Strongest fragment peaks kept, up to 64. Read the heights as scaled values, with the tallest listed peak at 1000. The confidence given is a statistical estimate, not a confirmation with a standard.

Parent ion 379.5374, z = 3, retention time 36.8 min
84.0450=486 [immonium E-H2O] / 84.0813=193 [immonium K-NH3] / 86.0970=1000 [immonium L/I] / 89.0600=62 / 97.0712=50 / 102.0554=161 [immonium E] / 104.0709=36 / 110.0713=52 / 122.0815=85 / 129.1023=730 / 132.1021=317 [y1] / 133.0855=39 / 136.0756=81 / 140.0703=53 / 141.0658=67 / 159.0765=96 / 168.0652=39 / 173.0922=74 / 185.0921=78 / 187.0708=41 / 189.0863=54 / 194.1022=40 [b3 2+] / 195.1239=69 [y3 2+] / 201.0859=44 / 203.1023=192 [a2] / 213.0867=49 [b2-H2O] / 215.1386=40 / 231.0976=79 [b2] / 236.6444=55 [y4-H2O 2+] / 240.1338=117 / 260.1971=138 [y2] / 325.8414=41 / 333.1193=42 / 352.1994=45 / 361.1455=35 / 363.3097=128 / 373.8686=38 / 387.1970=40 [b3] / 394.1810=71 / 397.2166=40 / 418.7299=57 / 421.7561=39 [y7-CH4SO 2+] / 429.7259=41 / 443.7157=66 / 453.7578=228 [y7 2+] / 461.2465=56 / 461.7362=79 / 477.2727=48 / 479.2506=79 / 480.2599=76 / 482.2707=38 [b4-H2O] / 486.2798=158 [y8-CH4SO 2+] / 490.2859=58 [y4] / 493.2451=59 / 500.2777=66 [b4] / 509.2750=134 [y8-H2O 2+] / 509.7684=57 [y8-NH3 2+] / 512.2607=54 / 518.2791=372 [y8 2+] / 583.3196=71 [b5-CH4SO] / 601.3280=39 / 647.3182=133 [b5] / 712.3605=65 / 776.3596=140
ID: TERIM[Oxidation]TEKL
Certainty: near certain
Runners-up: none
Precursor error: -0.3 ppm | Matched intensity: 57% | Backbone bonds with an ion: 8 of 8 | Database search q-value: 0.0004 | From protein: Exportin-1 (XPO1, O14980) | Order not fixed by the main ion series: none

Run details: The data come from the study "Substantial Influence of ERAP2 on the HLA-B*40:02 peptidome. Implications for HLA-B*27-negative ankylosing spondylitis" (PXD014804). Sample species: Homo sapiens. Experimental condition: strain: HMy2.C1R transfected with HLA-B*40:02; material: B lymphoblastoid cells; extract: HLA class I-bound peptides (W6/32 immunoaffinity, acid elution). The analysis was done without digesting the sample with a protease. Acquired on Q Exactive with HCD.